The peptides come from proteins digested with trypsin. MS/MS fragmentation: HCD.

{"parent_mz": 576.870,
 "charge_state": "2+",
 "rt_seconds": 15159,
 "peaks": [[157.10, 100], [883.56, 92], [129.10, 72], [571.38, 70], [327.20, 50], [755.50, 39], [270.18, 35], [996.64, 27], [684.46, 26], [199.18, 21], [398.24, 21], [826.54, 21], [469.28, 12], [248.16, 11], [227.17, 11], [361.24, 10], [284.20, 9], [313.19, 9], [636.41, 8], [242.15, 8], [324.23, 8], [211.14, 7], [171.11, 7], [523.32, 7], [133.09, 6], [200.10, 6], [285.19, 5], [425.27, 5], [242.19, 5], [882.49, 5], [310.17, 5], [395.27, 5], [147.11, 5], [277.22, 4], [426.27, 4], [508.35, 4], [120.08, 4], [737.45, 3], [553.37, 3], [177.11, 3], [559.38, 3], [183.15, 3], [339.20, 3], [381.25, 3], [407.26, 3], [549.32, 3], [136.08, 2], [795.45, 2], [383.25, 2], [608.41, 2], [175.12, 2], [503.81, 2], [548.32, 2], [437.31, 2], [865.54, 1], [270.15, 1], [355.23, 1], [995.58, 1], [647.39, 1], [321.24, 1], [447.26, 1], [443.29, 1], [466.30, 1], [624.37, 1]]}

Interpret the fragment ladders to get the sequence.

Precursor: m/z 576.870; charge: 2+; neutral mass: 1151.725 Da.

y ladder from the C-terminus, baseline water + proton = 19.018:
y1 147.11: +128.09 = K
y2 248.16: +101.05 = T
y3 361.24: +113.08 = L/I
y5 571.38: +210.14 = a gap, perhaps L/I + P
y6 684.46: +113.08 = L/I
y7 755.50: +71.04 = A
y8 826.54: +71.04 = A
y9 883.56: +57.02 = G
y10 996.64: +113.08 = L/I
The whole peptide (MH+) lies 156.09 above the last y ion, matching a gap, perhaps R, or G + V

The b-ion series, read from the N-terminus, with a start of 1.007 (one proton):
b 157.10: +156.09 = a gap, perhaps R, or G + V
b 270.18: +113.08 = L/I
b 327.20: +57.02 = G
b 398.24: +71.04 = A
b 469.28: +71.04 = A

What the steps support is (156.09 Da)LGAAL(210.14 Da)LTK; they leave the rest open. L stands for leucine or isoleucine, which have the same mass.

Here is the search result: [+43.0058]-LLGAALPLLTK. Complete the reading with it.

- [+43.0058]-L: calculated 156.090, observed 156.09
- PL: calculated 210.137, observed 210.14
Total: 1151.728 Da calculated, 1151.725 Da from the precursor.

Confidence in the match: 0.99
Labelled peaks: b1 = 157.10, y9 = 883.56, a1 = 129.10, y5 = 571.38, b3 = 327.20, y7 = 755.50, b2 = 270.18, y10 = 996.64, y6 = 684.46, int(LL-CO) = 199.18, b4 = 398.24, y8 = 826.54, b5 = 469.28, y2 = 248.16, int(LL) = 227.17, y3 = 361.24, int(LGAA) = 313.19, int(LGA) = 242.15, int(LPL) = 324.23, int(LP) = 211.14, int(LG) = 171.11, int(GAA) = 200.10, int(PLLT) = 425.27, a2 = 242.19, int(ALPL) = 395.27, y1 = 147.11, y5-H2O = 553.37, int(LP-CO) = 183.15, int(LPLL) = 437.31, y9-H2O = 865.54